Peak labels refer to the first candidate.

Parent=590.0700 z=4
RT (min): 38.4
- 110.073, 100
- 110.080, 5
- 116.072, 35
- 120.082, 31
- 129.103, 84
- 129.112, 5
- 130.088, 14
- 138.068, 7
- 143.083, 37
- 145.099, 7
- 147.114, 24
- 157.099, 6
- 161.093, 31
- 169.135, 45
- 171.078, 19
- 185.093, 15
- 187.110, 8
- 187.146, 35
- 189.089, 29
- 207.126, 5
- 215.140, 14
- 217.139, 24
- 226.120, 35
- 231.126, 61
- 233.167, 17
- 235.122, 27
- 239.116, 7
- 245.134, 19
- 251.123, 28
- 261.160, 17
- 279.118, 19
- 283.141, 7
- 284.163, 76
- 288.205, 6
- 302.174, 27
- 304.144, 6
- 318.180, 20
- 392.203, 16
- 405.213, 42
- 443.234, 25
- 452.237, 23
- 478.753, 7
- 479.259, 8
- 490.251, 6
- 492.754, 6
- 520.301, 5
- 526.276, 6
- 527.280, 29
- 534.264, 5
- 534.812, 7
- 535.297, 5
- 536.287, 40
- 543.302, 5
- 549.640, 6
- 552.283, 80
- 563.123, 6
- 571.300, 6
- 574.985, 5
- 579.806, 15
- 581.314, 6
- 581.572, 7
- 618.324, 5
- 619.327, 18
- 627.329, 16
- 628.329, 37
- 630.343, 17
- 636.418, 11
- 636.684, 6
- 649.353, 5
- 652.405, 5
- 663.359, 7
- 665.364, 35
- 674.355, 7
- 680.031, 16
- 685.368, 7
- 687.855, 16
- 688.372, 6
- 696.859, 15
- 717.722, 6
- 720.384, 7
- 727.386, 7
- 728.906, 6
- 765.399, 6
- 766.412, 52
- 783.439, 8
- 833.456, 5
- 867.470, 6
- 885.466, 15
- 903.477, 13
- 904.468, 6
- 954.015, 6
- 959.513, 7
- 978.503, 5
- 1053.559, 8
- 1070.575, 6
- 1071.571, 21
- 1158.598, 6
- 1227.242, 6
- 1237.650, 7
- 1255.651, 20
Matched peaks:
147.114	y1
261.160	y2
318.180	y3
405.213	y4
552.283	y5
665.364	y6
766.412	y7
903.477	y8
452.237	y8^2+
1071.571	y10
536.287	y10^2+
1158.598	y11
579.806	y11^2+
1255.651	y12
628.329	y12^2+
696.859	y13^2+
189.089	b2
302.174	b3
129.103	y1-H2O
130.088	y1-NH3
885.466	y8-H2O
443.234	y8-H2O^2+
478.753	y9-H2O^2+
1053.559	y10-H2O
527.280	y10-H2O^2+
1237.650	y12-H2O
619.327	y12-H2O^2+
687.855	y13-H2O^2+
171.078	b2-H2O
284.163	b3-H2O
543.302	b9-NH3^2+
161.093	a2
157.099	internal-PS-CO
185.093	internal-PS
187.146	internal-TL-CO
207.126	internal-HP-CO
215.140	internal-TL
235.122	internal-HP
239.116	internal-HT
110.073	immonium H
120.082	immonium F
479.259	y9-H2O^2+ 13C
Plausible peptides: {"STLM(+15.99)FLKKHPSPAHTLFSGNK": "confident"}
PTMs: oxidation on M4
Monoisotopic mass: 2356.2362 Da
Precursor mass error: +6.2 ppm
Cleavages seen: 14 of 20
Protein match: Protein N-terminal asparagine amidohydrolase (NTAN1, Q96AB6)
Protein positions: 270-290
Protein's organism: Homo sapiens
Stretches of unproven order: S1-T2, M4-K8, P12-A13

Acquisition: Species of origin: Homo sapiens. Digestion enzyme: trypsin. Ion dissociation was performed by HCD.